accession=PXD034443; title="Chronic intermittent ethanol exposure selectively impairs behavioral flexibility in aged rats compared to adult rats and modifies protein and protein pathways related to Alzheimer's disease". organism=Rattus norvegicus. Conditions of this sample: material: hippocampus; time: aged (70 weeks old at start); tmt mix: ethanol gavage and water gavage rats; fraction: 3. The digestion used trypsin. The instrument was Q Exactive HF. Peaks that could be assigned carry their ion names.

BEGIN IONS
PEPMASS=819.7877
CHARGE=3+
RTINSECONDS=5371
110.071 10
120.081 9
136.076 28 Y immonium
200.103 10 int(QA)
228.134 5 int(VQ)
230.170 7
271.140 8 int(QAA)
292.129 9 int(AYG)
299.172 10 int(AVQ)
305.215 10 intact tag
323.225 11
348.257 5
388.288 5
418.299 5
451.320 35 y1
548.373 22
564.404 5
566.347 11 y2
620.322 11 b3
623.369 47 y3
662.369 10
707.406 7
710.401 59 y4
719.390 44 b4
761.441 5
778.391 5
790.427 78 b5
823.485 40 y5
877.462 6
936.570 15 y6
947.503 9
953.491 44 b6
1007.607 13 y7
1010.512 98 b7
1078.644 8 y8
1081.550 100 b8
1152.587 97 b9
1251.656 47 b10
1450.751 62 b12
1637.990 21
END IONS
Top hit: [TMTpro]-DEAVAYGAAVQAAILSGDK[TMTpro] - very strong, 99%
PTMs: a TMTpro tag on the N-terminus and a TMTpro tag on K19
Chemical formula: C96[13C]14H179N23[15N]4O35
Calculated mass: 2456.3408 Da
Matched intensity: 86%
Backbone bonds with an ion: 16 of 18
Precursor neutral mass: 2456.341 Da
Order not shown by the fragments: D1-A3